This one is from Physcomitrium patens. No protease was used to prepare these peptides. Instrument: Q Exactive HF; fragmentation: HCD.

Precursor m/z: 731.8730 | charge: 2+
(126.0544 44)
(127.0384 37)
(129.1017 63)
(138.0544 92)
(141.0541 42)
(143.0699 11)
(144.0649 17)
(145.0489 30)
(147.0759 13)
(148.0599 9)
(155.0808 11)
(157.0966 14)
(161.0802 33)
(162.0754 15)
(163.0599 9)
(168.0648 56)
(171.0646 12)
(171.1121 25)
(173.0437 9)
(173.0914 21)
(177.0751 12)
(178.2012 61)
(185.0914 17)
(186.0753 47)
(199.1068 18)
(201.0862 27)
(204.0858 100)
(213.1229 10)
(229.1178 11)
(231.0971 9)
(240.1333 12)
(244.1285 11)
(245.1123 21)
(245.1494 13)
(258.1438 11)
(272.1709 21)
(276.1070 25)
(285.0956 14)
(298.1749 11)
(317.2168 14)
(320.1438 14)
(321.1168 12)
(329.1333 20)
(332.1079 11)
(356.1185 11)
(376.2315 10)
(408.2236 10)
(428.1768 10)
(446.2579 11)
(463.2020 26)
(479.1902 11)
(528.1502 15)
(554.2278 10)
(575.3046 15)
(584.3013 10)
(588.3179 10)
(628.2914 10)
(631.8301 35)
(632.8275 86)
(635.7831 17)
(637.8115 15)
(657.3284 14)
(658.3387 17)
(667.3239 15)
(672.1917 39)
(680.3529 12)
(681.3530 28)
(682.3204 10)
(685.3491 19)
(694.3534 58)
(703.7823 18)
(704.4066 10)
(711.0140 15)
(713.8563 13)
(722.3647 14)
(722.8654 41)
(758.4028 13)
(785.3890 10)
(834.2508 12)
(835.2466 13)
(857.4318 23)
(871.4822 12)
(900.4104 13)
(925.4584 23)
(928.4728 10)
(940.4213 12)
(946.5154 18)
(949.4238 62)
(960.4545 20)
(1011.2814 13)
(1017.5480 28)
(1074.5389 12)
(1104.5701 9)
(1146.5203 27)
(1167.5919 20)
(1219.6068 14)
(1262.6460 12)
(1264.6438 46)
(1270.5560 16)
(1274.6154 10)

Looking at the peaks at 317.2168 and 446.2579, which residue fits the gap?
The gap comes to 129.0411. The residue that fits is glutamate (E), residue mass 129.0426.

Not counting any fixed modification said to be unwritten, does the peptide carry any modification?
The answer is no.

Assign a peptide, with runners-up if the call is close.
1. AESGTAGSKVEEKLG, probability 99%

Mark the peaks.
171.1121: y2-H2O, 173.0914: a2, 201.0862: b2, 317.2168: y3, 428.1768: b5-H2O, 446.2579: y4, 575.3046: y5, 588.3179: y12²⁺, 631.8301: y13²⁺, 637.8115: b13²⁺, 685.3491: b14-H2O²⁺, 694.3534: b14²⁺, 722.8654: prec-H2O²⁺, 871.4822: y8-H2O, 946.5154: y9, 1017.5480: y10, 1146.5203: b12, 1262.6460: y13, 1274.6154: b13